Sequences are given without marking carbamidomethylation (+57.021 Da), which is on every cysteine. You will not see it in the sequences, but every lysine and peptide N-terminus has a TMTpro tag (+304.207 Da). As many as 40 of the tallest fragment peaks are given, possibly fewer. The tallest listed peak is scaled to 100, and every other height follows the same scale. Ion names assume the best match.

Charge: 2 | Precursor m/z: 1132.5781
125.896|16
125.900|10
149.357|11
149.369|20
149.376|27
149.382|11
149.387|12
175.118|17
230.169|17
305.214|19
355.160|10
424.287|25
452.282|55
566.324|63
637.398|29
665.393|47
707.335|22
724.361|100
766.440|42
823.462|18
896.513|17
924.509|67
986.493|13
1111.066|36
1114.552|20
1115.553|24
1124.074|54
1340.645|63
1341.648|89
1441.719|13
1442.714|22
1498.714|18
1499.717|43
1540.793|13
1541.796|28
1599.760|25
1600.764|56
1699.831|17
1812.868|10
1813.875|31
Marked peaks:
175.118 → y1
305.214 → whole tag
355.160 → int(PEQ)
424.287 → a1
452.282 → b1
566.324 → b2
637.398 → a3
665.393 → b3
707.335 → y6-NH3
724.361 → y6
766.440 → b4
823.462 → b5
896.513 → a6
924.509 → b6
986.493 → y8
1114.552 → y9
1115.553 → y9 isotope
1124.074 → precursor-NH3^2
1340.645 → y11
1341.648 → y11 isotope
1441.719 → b10
1442.714 → b10 isotope
1498.714 → y13
1540.793 → b11
1599.760 → y14
1812.868 → y16
Sequence: FNVTGTPEQYVPYSTTR
Assignment confidence: 99%
Also possible: nothing close
Calculated monoisotopic mass: 2263.1446 Da | Mass error: -1.3 ppm | Matched intensity: 73% | Bond coverage: 11 of 16 | Protein's organism: Homo sapiens | Precursor neutral mass: 2263.142 Da | Order not shown by the fragments: P7-E8, P12-T16

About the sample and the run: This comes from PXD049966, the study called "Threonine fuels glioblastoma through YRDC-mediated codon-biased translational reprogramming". The sample material stems from Homo sapiens. The study asks how threonine and the tRNA t6A-modifying enzyme YRDC support elevated translation in glioblastoma stem cells. Proteomes of patient-derived glioblastoma stem cells grown in control or threonine-altered medium were compared using multiplexed TMTpro labelling. Sample details: strain: GSC456; material: glioblastoma stem cells; health: glioblastoma; fraction: 04. Enzymatic digestion was performed using trypsin. Spectra were recorded on Orbitrap Fusion Lumos using HCD fragmentation.